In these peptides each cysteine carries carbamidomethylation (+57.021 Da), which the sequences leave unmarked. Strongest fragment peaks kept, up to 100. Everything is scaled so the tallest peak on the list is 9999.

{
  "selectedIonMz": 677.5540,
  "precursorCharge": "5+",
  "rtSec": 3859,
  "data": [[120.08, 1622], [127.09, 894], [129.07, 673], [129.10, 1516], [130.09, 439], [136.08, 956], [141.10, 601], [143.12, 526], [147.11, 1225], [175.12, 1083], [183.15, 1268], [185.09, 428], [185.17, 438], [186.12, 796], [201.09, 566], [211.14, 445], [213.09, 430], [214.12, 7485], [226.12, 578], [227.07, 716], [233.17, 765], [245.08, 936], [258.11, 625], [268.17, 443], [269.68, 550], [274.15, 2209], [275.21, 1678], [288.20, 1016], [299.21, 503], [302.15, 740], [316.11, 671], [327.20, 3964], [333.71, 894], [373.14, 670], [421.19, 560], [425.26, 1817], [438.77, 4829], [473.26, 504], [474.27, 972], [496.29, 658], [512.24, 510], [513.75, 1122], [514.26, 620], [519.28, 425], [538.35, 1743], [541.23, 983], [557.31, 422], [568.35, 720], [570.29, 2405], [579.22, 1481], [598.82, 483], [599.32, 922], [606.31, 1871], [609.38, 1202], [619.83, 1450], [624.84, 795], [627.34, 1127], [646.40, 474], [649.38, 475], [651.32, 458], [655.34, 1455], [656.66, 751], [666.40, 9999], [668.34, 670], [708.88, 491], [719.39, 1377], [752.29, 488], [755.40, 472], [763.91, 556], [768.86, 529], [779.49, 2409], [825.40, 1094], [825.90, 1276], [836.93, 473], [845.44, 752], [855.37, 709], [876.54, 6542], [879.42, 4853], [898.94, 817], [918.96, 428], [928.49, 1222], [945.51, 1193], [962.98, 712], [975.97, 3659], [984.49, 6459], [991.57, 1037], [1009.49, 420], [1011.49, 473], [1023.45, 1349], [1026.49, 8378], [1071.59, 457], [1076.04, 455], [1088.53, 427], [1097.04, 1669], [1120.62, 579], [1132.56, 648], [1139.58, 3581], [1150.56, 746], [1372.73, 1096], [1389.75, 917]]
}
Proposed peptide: (carb)-KFILREDPAYLHYYDPAGAEDPLGAIHLR (confidence 0.99)
Modified residues: carbamylation on the N-terminus; Elemental formula: C156H231N41O44; Precursor error: +7.0 ppm; Source protein: Pleckstrin (PLEK, P08567); Protein positions: 265-293; Order not shown by the fragments: K1-D7, P8-A9, Y10-L11, Y14-D15, P16-A17
Fragment assignments:
y1	175.12
y2	288.20
y3	425.26
y4	538.35
y4++	269.68
y5	609.38
y6	666.40
y6++	333.71
y7	779.49
y8	876.54
y8++	438.77
y9	991.57
y9++	496.29
y10	1120.62
y12++	624.84
y14++	708.88
b7	945.51
b7++	473.26
b9++	557.31
b11	1389.75
b12++	763.91
b13++	845.44
b15++	984.49
b15+++	656.66
b18++	1097.04
b19++	1132.56
y6-NH3	649.38
b2-NH3	302.15
b7-NH3	928.49
b11-NH3	1372.73
b12-NH3++	755.40
b13-NH3++	836.93
b15-NH3++	975.97
b18-NH3++	1088.53
int. AG	129.07
int. PL-CO	183.15
int. DP-CO	185.09
int. AE	201.09
int. PL	211.14
int. DP	213.09
int. PAG	226.12
int. ED-H2O	227.07
int. ED	245.08
int. GAE	258.11
int. PLG	268.17
int. AED	316.11
int. GAED	373.14
int. LRED	514.26
int. PAGAED	541.23
int. HYYD	579.22
Imm-F	120.08
Imm-Y	136.08

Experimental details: Sample from Homo sapiens. Conditions of this sample: clinical group: histologically normal; time: adult; material: natural killer cells; extract: basic reversed-phase peptide fractionation; method: basic reversed-phase fractionation, LTQ Orbitrap Elite; fraction: 16. The digestion used trypsin. Fragmentation technique: HCD.